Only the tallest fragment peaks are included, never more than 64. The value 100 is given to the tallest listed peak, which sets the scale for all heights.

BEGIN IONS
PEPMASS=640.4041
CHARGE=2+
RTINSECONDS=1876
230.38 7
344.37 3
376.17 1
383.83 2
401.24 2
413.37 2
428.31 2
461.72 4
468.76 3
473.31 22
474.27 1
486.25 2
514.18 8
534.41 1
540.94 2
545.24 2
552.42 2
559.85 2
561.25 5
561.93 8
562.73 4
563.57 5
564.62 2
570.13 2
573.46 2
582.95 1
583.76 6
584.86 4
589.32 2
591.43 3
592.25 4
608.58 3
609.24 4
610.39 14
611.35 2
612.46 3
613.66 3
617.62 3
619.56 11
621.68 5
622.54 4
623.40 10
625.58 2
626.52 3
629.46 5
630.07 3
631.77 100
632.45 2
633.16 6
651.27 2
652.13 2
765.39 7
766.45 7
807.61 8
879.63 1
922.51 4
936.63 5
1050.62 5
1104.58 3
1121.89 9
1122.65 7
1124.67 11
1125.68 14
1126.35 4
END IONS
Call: (tmt)-NGIHRPK(tmt)
Confidence in the match: 99%
Backbone bonds with an ion: 5 of 6
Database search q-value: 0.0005
From protein: 60S ribosomal protein L29 (PAPYR_9767, A0ABQ8UAC0)
Location: 53-59
Ion assignments: b1 = 344.37 | b2 = 401.24 | y6++ = 468.76 | y2 = 473.31 | y2 iso1 = 474.27 | b3 = 514.18 | y3-NH3 = 612.46 | a4 = 623.40 | y3 = 629.46 | p-H2O++ = 631.77 | y4 = 766.45 | b5 = 807.61 | y6 = 936.63

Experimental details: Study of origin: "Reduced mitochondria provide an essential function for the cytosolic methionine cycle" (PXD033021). Sample from Paratrimastix pyriformis. Experimental condition: material: cells; tmt channels: differential centrifugation subcellular fractions (LOPIT). Cleaved with trypsin. The instrument in this experiment was Orbitrap Fusion; ions were fragmented by CID. Fragment tolerance: 0.5 m/z.